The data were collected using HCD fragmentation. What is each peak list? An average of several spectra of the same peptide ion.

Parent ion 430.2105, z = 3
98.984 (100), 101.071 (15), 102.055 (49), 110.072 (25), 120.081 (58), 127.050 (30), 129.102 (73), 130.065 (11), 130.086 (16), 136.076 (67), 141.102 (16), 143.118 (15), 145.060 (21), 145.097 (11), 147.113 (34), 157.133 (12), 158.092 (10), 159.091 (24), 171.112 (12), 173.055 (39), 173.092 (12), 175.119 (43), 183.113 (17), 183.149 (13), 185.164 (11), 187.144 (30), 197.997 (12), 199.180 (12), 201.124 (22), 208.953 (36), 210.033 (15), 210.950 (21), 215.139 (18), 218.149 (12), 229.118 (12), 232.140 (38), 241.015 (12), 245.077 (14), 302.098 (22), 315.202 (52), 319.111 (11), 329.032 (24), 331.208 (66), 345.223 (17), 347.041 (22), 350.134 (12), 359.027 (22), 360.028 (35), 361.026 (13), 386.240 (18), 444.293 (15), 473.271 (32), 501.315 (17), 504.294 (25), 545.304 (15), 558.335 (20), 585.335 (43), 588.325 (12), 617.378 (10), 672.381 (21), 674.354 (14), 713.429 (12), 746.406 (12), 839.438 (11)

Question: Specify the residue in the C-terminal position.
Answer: Lysine (K)

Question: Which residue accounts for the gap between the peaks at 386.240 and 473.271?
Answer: For a gap of 87.031, the match is serine (S), with residue mass 87.032.

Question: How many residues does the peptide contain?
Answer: 12 residues in total.

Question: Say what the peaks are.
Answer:
147.113	y1 +K
218.149	y2 +A
315.202	y3 +P
386.240	y4 +A
473.271	y5 +S
145.060	b2 +GS
129.102	y1-H2O
130.086	y1-NH3
201.124	y2-NH3
127.050	b2-H2O
102.055	Imm-E
159.091	Imm-W

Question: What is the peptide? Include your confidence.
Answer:
1. GSEWENLSAPAK - high, 99%

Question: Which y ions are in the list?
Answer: y1, y2, y3, y4 and y5.